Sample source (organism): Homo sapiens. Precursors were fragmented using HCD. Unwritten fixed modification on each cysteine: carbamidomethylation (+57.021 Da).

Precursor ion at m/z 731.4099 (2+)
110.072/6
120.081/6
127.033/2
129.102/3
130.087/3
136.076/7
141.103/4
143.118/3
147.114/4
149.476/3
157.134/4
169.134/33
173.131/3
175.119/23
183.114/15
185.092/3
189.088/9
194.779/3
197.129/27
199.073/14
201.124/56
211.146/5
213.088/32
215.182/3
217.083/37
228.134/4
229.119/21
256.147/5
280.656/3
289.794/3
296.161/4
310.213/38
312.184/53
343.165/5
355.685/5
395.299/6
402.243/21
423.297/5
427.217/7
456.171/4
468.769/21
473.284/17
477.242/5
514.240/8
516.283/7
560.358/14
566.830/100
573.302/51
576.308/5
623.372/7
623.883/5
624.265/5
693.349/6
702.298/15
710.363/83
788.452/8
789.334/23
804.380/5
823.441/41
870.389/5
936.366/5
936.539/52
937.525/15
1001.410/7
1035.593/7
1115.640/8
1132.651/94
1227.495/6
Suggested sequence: DTLPVLIHGNGPTK - almost certain
Mods: none
Elemental formula: C65H108N18O20
Monoisotopic mass: 1460.7987 Da
Error: +4.5 ppm
Matched intensity: 60%
Order taken from the database: D1-T2, N10-T13
Explained peaks:
Imm-H 110.072
y1-H2O 129.102
y1-NH3 130.087
y1 147.114
internal-PV-CO 169.134
a2 189.088
internal-PV 197.129
b2-H2O 199.073
internal-LP 211.146
b2 217.083
internal-LPV 310.213
y7 2+ 355.685
internal-LPVL 423.297
b4 427.217
y9 2+ 468.769
y5 516.283
internal-PVLIH 560.358
y11 2+ 566.830
y6 573.302
y12 2+ 623.372
y7 710.363
y8 823.441
y9 936.539
y10 1035.593
y11 1132.651